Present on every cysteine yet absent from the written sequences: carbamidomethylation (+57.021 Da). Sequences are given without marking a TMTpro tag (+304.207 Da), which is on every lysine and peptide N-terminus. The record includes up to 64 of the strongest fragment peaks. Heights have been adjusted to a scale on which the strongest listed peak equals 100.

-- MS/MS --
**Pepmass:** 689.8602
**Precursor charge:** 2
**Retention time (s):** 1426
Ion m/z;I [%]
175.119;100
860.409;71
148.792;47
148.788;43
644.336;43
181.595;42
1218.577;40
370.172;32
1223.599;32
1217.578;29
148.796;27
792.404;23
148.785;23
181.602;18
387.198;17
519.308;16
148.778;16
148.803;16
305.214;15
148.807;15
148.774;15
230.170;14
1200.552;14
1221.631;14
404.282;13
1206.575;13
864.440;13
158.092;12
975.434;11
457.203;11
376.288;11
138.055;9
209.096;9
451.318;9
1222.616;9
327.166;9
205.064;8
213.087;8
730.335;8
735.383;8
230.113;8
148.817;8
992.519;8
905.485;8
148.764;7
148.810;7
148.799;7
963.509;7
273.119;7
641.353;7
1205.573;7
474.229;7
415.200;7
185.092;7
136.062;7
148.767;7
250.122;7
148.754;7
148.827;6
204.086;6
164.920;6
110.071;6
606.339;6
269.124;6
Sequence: VDSEGISPN(+0.98)R (0.99)
Formula: C51[13C]7H96N14[15N]2O22; Calculated mass: 1377.7061 Da; Error: -0.2 ppm; Share of listed intensity explained: 40%; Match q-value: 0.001; Residues the ladder does not order: P8-N9
Fragment ions: 158.09 -> y_1-NH3, 175.12 -> y_1, 273.12 -> y_2-NH3, 305.21 -> whole tag, 370.17 -> y_3-NH3, 376.29 -> a_1, 387.20 -> y_3, 404.28 -> b_1, 457.20 -> y_4-NH3, 474.23 -> y_4, 519.31 -> b_2, 606.34 -> b_3, 644.34 -> y_6, 735.38 -> b_4, 792.40 -> b_5, 860.41 -> y_8, 905.49 -> b_6, 975.43 -> y_9, 992.52 -> b_7

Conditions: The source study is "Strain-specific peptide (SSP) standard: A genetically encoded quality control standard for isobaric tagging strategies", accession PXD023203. Taxon: Mus musculus. Protein cleavage by trypsin. Instrument: Orbitrap Eclipse, HCD.